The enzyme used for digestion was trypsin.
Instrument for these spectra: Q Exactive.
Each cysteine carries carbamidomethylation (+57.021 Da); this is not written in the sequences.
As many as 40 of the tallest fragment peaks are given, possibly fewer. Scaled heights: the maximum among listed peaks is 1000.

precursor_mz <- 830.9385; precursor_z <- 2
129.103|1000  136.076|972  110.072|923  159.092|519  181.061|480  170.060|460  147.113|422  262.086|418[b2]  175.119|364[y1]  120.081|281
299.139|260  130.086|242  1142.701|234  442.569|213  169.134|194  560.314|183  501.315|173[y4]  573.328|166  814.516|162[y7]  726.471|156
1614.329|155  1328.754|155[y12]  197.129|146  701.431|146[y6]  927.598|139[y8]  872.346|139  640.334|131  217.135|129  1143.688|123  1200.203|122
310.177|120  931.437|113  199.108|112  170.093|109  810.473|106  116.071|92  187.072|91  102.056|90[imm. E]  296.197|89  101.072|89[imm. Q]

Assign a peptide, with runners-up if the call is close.
NM(ox)AGESQLITVIVNR
Confidence: 99%